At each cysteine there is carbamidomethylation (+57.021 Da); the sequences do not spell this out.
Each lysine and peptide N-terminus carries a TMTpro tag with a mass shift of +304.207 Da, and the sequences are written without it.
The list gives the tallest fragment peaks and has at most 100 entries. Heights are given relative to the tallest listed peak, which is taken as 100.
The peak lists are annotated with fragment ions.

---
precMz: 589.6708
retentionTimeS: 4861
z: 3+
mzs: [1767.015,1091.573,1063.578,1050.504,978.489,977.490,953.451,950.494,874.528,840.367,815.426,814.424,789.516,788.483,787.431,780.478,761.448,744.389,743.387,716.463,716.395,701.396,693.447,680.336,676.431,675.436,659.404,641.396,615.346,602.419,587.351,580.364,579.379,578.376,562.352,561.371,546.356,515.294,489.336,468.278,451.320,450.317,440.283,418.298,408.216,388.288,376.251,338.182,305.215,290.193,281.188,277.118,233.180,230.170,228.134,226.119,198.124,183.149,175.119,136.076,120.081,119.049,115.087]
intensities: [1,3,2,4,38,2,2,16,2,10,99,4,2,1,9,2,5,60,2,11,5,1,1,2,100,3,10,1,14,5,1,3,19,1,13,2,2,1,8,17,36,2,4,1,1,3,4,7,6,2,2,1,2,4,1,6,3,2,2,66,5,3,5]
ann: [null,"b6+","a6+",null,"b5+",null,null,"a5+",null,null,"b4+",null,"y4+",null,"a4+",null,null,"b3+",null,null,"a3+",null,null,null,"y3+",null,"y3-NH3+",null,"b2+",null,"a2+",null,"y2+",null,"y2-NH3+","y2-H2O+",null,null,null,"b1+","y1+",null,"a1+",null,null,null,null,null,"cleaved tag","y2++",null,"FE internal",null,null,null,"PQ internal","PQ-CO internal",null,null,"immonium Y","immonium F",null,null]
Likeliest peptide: YFEAYLPQK, firm
Modified residues: only the fixed ones; Molecular formula: C73[13C]14H129N13[15N]4O21; Share of listed intensity explained: 83%; Bonds covered: 8 of 8

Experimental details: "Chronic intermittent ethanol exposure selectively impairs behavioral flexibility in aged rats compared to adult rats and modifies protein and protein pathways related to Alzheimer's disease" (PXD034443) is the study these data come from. The sample was obtained from Rattus norvegicus. Experimental condition: material: hippocampus; time: young adult (8 weeks old at start); tmt mix: ethanol gavage and water gavage rats; fraction: 12. Proteins were subjected to digestion with trypsin. Instrument used: Q Exactive HF.